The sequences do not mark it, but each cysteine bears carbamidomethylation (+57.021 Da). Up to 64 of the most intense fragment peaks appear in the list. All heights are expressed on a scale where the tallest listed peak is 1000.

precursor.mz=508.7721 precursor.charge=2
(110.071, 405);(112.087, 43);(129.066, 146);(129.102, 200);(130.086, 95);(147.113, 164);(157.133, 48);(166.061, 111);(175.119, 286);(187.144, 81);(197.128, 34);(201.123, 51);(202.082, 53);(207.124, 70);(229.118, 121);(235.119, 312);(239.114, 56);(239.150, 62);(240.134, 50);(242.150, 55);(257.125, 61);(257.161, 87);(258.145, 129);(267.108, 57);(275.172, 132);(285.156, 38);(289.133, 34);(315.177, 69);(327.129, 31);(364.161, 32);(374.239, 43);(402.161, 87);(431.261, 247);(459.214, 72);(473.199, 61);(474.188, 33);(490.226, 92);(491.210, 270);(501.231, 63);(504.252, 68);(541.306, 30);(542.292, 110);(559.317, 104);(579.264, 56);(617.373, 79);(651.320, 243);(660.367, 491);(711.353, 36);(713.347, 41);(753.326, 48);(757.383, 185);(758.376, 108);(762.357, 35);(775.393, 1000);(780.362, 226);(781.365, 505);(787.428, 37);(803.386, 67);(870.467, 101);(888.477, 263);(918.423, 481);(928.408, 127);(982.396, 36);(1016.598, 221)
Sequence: GALDTQGVQK, 0.99
Calculated mass: 1015.5298 Da
Share of listed intensity explained: 42%
Bonds covered: 8 of 9
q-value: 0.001
Precursor neutral mass: 1015.530 Da
Peak labels:
(110.071, 405) = ?;(112.087, 43) = ?;(129.066, 146) = b2;(129.102, 200) = y1-H2O;(130.086, 95) = y1-NH3;(147.113, 164) = y1;(157.133, 48) = ?;(166.061, 111) = ?;(175.119, 286) = ?;(187.144, 81) = ?;(197.128, 34) = ?;(201.123, 51) = ?;(202.082, 53) = ?;(207.124, 70) = ?;(229.118, 121) = ?;(235.119, 312) = ?;(239.114, 56) = ?;(239.150, 62) = ?;(240.134, 50) = ?;(242.150, 55) = b3;(257.125, 61) = ?;(257.161, 87) = y2-H2O;(258.145, 129) = y2-NH3;(267.108, 57) = ?;(275.172, 132) = y2;(285.156, 38) = int. QGV;(289.133, 34) = ?;(315.177, 69) = ?;(327.129, 31) = ?;(364.161, 32) = ?;(374.239, 43) = y3;(402.161, 87) = int. DTQG;(431.261, 247) = y4;(459.214, 72) = ?;(473.199, 61) = ?;(474.188, 33) = ?;(490.226, 92) = ?;(491.210, 270) = ?;(501.231, 63) = ?;(504.252, 68) = ?;(541.306, 30) = ?;(542.292, 110) = y5-NH3;(559.317, 104) = y5;(579.264, 56) = ?;(617.373, 79) = ?;(651.320, 243) = ?;(660.367, 491) = y6;(711.353, 36) = ?;(713.347, 41) = ?;(753.326, 48) = ?;(757.383, 185) = y7-H2O;(758.376, 108) = ?;(762.357, 35) = ?;(775.393, 1000) = y7;(780.362, 226) = ?;(781.365, 505) = ?;(787.428, 37) = ?;(803.386, 67) = ?;(870.467, 101) = y8-H2O;(888.477, 263) = y8;(918.423, 481) = ?;(928.408, 127) = ?;(982.396, 36) = ?;(1016.598, 221) = ?

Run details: Protein digestion was performed with trypsin. The data come from Orbitrap Exploris 480.